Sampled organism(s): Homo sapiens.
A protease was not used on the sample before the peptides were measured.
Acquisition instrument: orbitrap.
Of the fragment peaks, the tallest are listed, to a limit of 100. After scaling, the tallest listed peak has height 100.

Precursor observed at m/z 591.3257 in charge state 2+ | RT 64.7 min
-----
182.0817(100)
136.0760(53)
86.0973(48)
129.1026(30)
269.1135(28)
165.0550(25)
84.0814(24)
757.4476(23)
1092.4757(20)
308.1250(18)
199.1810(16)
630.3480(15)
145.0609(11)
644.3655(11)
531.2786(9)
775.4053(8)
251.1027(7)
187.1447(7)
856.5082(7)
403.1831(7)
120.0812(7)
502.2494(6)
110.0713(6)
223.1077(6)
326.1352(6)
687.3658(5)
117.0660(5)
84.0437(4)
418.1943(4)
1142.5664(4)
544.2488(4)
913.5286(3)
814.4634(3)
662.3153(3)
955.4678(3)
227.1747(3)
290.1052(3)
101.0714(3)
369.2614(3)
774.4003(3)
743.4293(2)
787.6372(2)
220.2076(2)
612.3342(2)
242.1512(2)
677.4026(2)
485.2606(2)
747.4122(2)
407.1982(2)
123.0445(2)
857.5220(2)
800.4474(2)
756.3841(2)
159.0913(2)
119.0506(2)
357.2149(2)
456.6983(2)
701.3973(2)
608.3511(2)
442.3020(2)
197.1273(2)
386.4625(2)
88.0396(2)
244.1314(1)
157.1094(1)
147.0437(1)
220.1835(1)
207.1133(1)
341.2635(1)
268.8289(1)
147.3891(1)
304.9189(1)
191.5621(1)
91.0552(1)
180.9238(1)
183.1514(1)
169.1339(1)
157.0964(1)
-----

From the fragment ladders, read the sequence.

The precursor, m/z 591.3257 with charge state 2+, has neutral mass 1180.637 Da.

Reading from the C-terminal end, the y series starts at water plus a proton (19.018):
y1 182.0817: +163.0639 = Y
y2 269.1135: +87.0318 = S
y3 326.1352: +57.0217 = G
y? 955.4678: +629.3326 = residues left unassigned
Gap from the last y ion to MH+: 226.18 = tentatively L/I + L/I

Take a proton (1.007) as the start and read the b series from the N-terminus:
b2 227.1747: +226.1674 = tentatively L/I + L/I
b4 442.3020: +215.1273 = a gap, perhaps K + S
b6 644.3655: +202.0635 = a gap, perhaps A + M, or C + V, or D + S
b7 757.4476: +113.0821 = L/I
b8 856.5082: +99.0606 = V
b9 913.5286: +57.0204 = G
Interval from the last b ion to the full peptide (MH+ less H2O): 250.10 = a gap, perhaps S + Y

Reading, N- to C-terminus: [gap 226.1674][gap 215.1273][gap 202.0635]LVGSY (unresolved stretches are given as masses). L = Leu or Ile.

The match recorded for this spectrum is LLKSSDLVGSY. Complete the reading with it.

226.1674 Da is LL, whose residues add up to 226.168.
215.1273 Da is KS, whose residues add up to 215.127.
202.0635 Da is SD, whose residues add up to 202.059.
Calculated mass 1180.634 Da; observed 1180.637 Da.

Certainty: firm
Fragment assignments: 182.08 (y1) | 269.11 (y2) | 326.14 (y3) | 955.47 (y9) | 227.17 (b2) | 442.30 (b4) | 644.37 (b6) | 757.45 (b7) | 856.51 (b8) | 913.53 (b9) | 251.10 (y2-H2O) | 308.13 (y3-H2O) | 407.20 (y4-H2O) | 199.18 (a2) | 117.07 (internal GS-CO) | 129.10 (internal VG-CO) | 145.06 (internal GS) | 157.10 (internal VG) | 244.13 (internal VGS) | 357.21 (internal LVGS) | 403.18 (internal SSDL) | 418.19 (internal KSSD) | 84.08 (imm K-NH3) | 86.10 (imm L/I) | 88.04 (imm D) | 136.08 (imm Y)